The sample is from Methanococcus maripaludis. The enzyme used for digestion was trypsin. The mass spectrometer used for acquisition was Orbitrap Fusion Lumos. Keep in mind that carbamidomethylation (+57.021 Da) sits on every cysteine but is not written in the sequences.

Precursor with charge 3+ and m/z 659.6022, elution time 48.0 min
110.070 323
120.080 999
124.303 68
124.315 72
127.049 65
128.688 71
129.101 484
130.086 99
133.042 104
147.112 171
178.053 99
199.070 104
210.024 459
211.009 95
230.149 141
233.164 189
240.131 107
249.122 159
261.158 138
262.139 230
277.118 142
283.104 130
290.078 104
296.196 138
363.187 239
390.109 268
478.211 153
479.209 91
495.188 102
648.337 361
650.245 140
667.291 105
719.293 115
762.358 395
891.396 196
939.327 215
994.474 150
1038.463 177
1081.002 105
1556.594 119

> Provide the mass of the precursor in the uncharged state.
Multiplying (m/z − 1.00728) by 3 gives a neutral mass of 1975.785 Da.

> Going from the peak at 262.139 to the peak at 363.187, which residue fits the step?
Taking the difference yields 101.048, in agreement with threonine (T), residue mass 101.048.

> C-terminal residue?
D, aspartate.

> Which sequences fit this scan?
{"IFCNDCEFEGNLDTKD": 0.99}

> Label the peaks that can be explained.
262.14: y2, 363.19: y3, 478.21: y4, 762.36: y7, 891.40: y8, 1038.46: y9, 1556.59: y13, 261.16: b2, 650.25: b5, 939.33: b7, 233.16: a2, 230.15: int. TK, 249.12: int. EF-CO, 277.12: int. EF, 290.08: int. CE, 120.08: Imm-F, 133.04: Imm-C(cam)

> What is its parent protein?
Hydrogenase maturation factor HypA (hypA, Q6M0H0), residues 76 to 91.